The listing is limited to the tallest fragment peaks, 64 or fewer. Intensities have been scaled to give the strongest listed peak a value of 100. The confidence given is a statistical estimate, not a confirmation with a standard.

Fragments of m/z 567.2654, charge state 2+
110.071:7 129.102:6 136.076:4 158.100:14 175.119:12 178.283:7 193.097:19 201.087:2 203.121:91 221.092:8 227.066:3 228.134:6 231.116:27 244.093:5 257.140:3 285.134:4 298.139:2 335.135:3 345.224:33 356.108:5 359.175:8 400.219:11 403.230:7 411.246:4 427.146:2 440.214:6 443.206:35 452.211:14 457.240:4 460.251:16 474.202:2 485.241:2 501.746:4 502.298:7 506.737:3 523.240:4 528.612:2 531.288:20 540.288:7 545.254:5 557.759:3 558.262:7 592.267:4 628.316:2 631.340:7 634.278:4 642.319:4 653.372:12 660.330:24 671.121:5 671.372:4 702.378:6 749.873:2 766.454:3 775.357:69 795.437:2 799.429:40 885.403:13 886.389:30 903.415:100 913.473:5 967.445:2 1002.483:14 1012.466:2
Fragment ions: y1 +R = 175.119 | y3 +GI = 345.224 | y4 +D = 460.251 | y5 +A = 531.288 | y6 +E = 660.330 | y7 +D = 775.357 | y8 +Q = 903.415 | y8++ = 452.211 | y9 +V = 1002.483 | y9++ = 501.746 | b2 +MV = 231.116 | b3 +Q = 359.175 | b4 +D = 474.202 | y5-H2O++ = 257.140 | y6-H2O = 642.319 | y8-H2O = 885.403 | y8-NH3 = 886.389 | y8-H2O++ = 443.206 | a2 = 203.121 | parent-H2O++ = 558.262 | internal EA = 201.087 | internal VQ = 228.134 | internal QD = 244.093
Hits: {"MVQDEADGIR": "99%"}
Chemical formula: C45H76N14O18S
Precursor error: -1.8 ppm
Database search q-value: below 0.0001
Protein's organism: Homo sapiens
Precursor neutral mass: 1132.516 Da

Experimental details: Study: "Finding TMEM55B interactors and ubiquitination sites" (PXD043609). The biological source of the sample is Homo sapiens. The sample: strain: U2OS; material: cells; genotype: overexpression of TMEM55B-GFP; extract: GFP immunoprecipitation, gel bands. Proteolytic enzyme: trypsin. MS instrument: Orbitrap Fusion Lumos | fragmentation: HCD.